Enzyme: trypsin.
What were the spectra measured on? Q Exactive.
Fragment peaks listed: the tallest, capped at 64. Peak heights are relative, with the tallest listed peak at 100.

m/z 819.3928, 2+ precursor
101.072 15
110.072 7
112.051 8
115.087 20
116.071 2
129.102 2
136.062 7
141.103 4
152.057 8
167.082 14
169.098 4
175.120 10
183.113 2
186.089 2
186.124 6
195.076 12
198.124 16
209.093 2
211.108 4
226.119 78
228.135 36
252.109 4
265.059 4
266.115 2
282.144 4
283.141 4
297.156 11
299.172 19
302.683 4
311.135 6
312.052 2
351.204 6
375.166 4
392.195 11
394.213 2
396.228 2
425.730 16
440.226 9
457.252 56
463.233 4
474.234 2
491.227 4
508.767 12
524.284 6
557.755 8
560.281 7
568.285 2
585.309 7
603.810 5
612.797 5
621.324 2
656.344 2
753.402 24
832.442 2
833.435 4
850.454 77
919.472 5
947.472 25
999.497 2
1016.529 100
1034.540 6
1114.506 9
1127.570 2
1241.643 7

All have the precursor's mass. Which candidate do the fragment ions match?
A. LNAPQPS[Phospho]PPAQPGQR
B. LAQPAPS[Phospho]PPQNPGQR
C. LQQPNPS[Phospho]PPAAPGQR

The answer is A. Matched fragment ions of the b and y series: 13 for A, 2 for B and 2 for C.

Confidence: 0.99
Ions assigned:
| m/z | ion |
|---|---|
| 175.120 | y1 |
| 457.252 | y4 |
| 585.309 | y5 |
| 656.344 | y6 |
| 753.402 | y7 |
| 850.454 | y8 |
| 425.730 | y8^2 |
| 1114.506 | y10 |
| 557.755 | y10^2 |
| 228.135 | b2 |
| 299.172 | b3 |
| 396.228 | b4 |
| 524.284 | b5 |
| 440.226 | y4-NH3 |
| 568.285 | y5-NH3 |
| 833.435 | y8-NH3 |
| 919.472 | y9-H3PO4 |
| 1016.529 | y10-H3PO4 |
| 508.767 | y10-H3PO4^2 |
| 1241.643 | y12-H3PO4 |
| 211.108 | b2-NH3 |
| 282.144 | b3-NH3 |
| 141.103 | int AP-CO |
| 169.098 | int AP |
| 186.089 | int NA |
| 198.124 | int PQ-CO |
| 226.119 | int PQ |
| 265.059 | int PS[Phospho] |
| 283.141 | int NAP |
| 297.156 | int APQ |
| 101.072 | imm(Q) |